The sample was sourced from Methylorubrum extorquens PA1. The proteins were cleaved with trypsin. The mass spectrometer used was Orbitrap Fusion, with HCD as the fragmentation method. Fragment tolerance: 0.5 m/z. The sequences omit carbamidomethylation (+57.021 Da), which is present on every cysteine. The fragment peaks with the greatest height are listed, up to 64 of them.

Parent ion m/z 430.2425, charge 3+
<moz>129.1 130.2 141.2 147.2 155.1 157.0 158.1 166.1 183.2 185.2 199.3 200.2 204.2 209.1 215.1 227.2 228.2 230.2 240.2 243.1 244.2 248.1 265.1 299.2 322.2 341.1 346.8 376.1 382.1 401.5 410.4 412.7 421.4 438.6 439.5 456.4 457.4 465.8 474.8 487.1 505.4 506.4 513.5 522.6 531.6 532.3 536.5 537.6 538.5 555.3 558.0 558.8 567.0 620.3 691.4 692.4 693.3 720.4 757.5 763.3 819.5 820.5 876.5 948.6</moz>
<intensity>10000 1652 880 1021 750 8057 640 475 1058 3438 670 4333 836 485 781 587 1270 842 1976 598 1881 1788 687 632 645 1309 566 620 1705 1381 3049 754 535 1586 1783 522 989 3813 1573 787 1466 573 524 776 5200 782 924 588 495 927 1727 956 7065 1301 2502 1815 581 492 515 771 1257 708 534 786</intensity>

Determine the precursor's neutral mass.
The expression (m/z − 1.00728) × 3 evaluates to 1287.706 Da.

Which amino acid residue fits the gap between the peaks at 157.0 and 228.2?
The separation is 71.2, consistent with alanine (A) at residue mass 71.0.

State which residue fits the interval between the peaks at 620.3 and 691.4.
It works out to 71.1, which fits alanine (A) (residue mass 71.0).

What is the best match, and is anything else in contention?
(+43.01)-LALEKADEKTK [very likely]

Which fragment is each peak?
- a1 or y1-H2O, 129.1
- b1, 157.0
- y10^2, 567.0
- y9^2, 531.6
- a2, 200.2
- y8-H2O^2, 465.8
- y7^2, 410.4
- y6, 691.4
- y2, 248.1
- y10-H2O^2, 558.0
- y8^2, 474.8
- y4, 505.4
- b3, 341.1
- y5, 620.3
- b2, 228.2
- y7, 819.5
- y1, 147.2
- b8^2, 457.4
- y2-H2O, 230.2
- y8, 948.6
- y7 iso1, 820.5
- y3, 376.1
- y4 iso1, 506.4

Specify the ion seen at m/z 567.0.
You are looking at y10^2 at m/z 567.0, which corresponds to the last 10 residues (ALEKADEKTK), charge 2+.

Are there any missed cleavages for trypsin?
n = 2; after K5 and K9.

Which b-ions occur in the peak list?
b1, b2, b3 and b8.

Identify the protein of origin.
DUF305 domain-containing protein (BK022_13360, A0A1S1P4R1), residues 62 to 72.